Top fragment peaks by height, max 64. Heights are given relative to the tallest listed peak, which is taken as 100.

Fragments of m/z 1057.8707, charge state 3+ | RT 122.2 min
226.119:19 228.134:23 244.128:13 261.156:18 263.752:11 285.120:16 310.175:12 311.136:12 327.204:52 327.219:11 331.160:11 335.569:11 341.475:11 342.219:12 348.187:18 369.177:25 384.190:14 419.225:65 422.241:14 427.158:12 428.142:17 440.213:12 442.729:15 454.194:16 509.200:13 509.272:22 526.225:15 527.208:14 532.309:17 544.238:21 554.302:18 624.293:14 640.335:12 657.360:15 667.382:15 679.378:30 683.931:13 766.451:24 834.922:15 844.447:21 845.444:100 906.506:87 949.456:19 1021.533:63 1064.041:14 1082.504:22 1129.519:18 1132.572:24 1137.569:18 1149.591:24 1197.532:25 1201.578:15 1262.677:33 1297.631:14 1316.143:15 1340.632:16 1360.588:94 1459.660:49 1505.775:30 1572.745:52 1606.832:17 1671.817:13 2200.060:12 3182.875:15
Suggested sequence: NVISKDLEEETGLHTGWIQN(+0.98)GGLFIASNK
How sure: very strong
Other contenders: none close
Modifications: deamidation on N20
Formula: C140H219N37O47
Matched intensity: 39%
Protein match: Sarcosine dehydrogenase, mitochondrial (sardh, A0A8C4NZ72)
Location: 128-156
Protein's organism: Dicentrarchus labrax
Measured neutral mass: 3170.590 Da
Order taken from the database: N1-I3, S4-D6, E8-H14, G16-W17, G21-L23, N28-K29
Fragment matches: 906.51 -> y9, 419.23 -> y4, 1021.53 -> y10, 327.20 -> b3, 1262.68 -> y12, 679.38 -> y6, 1505.78 -> y14, 1132.57 -> y11-17, 1149.59 -> y11, 228.13 -> int GGL, 261.16 -> y2, 348.19 -> y3, 1606.83 -> y15, 532.31 -> y5, 657.36 -> b6, 1201.58 -> y22^2, 1297.63 -> b12-18, 244.13 -> y2-17, 310.18 -> b3-17, 640.34 -> b6-17, 331.16 -> y3-17

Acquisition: Species sampled: Dicentrarchus labrax. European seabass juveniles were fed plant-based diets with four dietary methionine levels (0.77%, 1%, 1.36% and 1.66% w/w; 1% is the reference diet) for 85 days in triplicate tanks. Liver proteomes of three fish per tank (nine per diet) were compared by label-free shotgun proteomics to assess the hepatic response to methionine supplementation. Conditions of this sample: material: liver; time: 85 days of feeding. Proteolysis: trypsin. Mass spectrometer used: Q Exactive.